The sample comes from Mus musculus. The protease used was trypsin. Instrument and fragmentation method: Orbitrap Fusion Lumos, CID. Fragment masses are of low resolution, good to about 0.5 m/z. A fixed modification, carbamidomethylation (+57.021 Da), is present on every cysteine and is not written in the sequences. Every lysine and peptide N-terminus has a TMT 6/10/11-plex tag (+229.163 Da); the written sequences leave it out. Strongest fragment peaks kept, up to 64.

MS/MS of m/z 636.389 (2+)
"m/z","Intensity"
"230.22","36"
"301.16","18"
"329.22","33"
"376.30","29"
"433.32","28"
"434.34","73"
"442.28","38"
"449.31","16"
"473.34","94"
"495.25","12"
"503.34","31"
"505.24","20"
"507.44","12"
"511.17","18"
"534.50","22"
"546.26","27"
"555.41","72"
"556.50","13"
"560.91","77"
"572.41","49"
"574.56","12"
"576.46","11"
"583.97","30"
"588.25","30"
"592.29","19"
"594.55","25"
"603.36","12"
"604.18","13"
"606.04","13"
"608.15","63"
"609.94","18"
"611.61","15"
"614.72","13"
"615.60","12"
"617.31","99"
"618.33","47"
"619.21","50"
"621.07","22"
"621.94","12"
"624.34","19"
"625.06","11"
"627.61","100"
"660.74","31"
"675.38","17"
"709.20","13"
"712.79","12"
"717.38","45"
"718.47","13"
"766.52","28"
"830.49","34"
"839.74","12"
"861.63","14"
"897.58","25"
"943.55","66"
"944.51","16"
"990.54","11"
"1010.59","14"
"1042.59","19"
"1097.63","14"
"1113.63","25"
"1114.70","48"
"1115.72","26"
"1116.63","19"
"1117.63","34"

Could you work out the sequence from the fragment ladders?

A neutral mass of 1270.763 Da follows from the precursor at m/z 636.389 with charge 2+.

From the C-terminus, the y series, with water plus one proton (19.018) as its origin:
y ion 717.38: +698.36 = residues not identified by this step
y ion 830.49: +113.11 = L/I
y ion 943.55: +113.06 = L/I
Step from the last y ion to MH+: 328.22 = V with the terminal +229.16

Reading from the N-terminal end, the b series starts at a proton (1.007):
b1 329.22: +328.21 = V with the terminal +229.16
b2 442.28: +113.06 = L/I
b3 555.41: +113.13 = L/I
b5 766.52: +211.11 = a gap consistent with N + P
b6 897.58: +131.06 = M
b7 1010.59: +113.01 = L/I
b8 1097.63: +87.04 = S
From the final b ion to the full peptide (MH+, water subtracted): 156.13 = R

The steps fix VLL[gap 211.11]MLSR, where a mass stands for residues that they leave open. L is written for L/I.

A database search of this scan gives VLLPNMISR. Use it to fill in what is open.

The gap of 211.11 is PN, calculated 211.096.
Whole peptide: calculated 1270.763 Da, measured 1270.763.

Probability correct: 99%
Explained peaks:
y6: 717.38
y7: 830.49
y8: 943.55
b1: 329.22
b2: 442.28
b3: 555.41
b5: 766.52
b6: 897.58
b7: 1010.59
b8: 1097.63
a1: 301.16
p-H2O^2+: 627.61
b3 isotope: 556.50
y6 isotope: 718.47
y8 isotope: 944.51